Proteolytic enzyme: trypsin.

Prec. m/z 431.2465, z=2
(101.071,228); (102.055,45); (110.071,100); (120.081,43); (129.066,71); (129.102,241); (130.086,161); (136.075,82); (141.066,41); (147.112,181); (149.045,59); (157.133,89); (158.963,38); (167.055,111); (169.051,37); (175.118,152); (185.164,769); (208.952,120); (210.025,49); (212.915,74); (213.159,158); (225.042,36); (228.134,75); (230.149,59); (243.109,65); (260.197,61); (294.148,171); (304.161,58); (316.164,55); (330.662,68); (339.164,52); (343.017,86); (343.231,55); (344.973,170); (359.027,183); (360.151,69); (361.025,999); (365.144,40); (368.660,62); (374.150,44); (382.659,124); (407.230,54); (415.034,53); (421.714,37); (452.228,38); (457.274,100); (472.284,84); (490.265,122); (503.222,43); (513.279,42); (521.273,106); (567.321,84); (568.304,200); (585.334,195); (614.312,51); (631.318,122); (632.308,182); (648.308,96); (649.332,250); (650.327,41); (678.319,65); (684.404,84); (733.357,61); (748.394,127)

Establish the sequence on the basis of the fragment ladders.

The precursor is at m/z 431.2465, its charge is 2+, and its neutral mass is 860.478 Da.

y ladder, starting at 19.018 for water plus a proton, read from the C-terminus:
y1 147.112: +128.094 = K
y2 294.148: +147.036 = M(+15.99)
y3 407.230: +113.082 = L/I
y4 521.273: +114.043 = N
y5 649.332: +128.059 = Q
y6 748.394: +99.062 = V
Spacing between the final y ion and MH+: 113.09 = L/I

Record: peptide LVQNIM[Oxidation]K, matched; mass 860.479 Da, calculated. The mass differences alone cannot distinguish L from I.

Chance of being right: 99%
Peak labels: a2 at 185.164, y5 at 649.332, y1-18 at 129.102, immonium Q at 101.071, y5-64 at 585.334, y5-17 at 632.308, y1 at 147.112, y2 at 294.148, y1-17 at 130.086, b2 at 213.159, y6 at 748.394, y4 at 521.273, y4-64 at 457.274, y6-64 at 684.404, y2-64 at 230.149, y3-64 at 343.231, y3 at 407.230, internal-QNIM[Oxidation] at 503.222, y5 M+1 at 650.327